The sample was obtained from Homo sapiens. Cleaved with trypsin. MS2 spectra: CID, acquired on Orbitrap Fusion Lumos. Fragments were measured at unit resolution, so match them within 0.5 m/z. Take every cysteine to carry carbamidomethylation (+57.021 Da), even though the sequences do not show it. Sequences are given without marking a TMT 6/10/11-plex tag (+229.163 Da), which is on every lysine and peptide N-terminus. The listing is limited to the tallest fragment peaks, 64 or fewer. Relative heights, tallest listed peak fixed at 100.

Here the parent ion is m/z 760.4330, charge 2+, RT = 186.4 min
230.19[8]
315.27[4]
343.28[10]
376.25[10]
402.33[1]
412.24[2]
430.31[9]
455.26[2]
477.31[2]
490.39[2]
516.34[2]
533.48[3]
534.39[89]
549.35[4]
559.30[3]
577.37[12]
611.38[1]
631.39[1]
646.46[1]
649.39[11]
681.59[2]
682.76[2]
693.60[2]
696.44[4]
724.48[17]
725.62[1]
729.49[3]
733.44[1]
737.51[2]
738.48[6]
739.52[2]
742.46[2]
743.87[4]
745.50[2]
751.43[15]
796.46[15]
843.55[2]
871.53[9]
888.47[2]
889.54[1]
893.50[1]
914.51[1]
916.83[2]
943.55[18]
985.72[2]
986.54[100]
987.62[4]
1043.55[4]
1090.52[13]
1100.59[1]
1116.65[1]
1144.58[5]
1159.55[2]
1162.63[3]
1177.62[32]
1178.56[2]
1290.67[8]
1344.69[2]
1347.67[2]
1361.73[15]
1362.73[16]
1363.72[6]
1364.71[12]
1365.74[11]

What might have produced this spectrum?
1. LSFFFDGTK | 99%

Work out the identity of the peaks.
376.25 = y1; 477.31 = y2; 534.39 = y3; 649.39 = y4; 796.46 = y5; 943.55 = y6; 1090.52 = y7; 1177.62 = y8; 343.28 = b1; 430.31 = b2; 577.37 = b3; 724.48 = b4; 871.53 = b5; 986.54 = b6; 1043.55 = b7; 1144.58 = b8; 516.34 = y3-H2O; 631.39 = y4-H2O; 559.30 = b3-H2O; 315.27 = a1; 402.33 = a2; 549.35 = a3; 696.44 = a4; 843.55 = a5; 751.43 = precursor-H2O^2+; 725.62 = b4 isotope; 987.62 = b6 isotope; 1178.56 = y8 isotope

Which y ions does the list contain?
y1, y2, y3, y4, y5, y6, y7 and y8.

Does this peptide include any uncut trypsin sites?
There are none.

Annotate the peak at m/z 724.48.
m/z 724.48 is b4: the first 4 residues (LSFF), charge 1+.

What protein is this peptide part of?
NFATC2-interacting protein (NFATC2IP, Q8NCF5), residues 389 to 397.